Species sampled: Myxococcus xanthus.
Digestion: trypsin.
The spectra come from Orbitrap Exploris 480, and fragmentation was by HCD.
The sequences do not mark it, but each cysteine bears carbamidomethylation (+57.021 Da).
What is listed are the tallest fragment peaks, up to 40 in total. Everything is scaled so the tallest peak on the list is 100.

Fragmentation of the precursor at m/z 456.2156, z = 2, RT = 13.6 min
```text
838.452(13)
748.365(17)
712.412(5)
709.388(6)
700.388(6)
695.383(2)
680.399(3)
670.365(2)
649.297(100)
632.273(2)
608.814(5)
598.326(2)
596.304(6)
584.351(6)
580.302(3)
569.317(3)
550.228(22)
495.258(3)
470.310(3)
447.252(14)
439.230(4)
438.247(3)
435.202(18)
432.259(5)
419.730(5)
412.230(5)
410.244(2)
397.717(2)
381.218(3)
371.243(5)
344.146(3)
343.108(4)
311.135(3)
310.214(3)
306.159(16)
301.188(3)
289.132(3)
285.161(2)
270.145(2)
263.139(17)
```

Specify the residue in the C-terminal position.
R, arginine.

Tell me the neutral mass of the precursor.
The neutral mass is 910.417 Da, from (m/z − 1.00728) × 2.

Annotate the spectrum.
y2	306.159
y3	435.202
y4	550.228
y5	649.297
y6	748.365
b2	263.139
y2-NH3	289.132
y5-NH3	632.273
internal VDE	344.146

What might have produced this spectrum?
YVVDEMR (prob. 90%)

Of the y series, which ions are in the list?
y2, y3, y4, y5 and y6.

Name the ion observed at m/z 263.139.
Ion b2 is the peak at m/z 263.139: the first 2 residues (YV), charge 1+.

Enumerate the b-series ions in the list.
b2.

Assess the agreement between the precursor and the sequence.
Theoretical m/z = 456.2182, thus error = -5.7 ppm.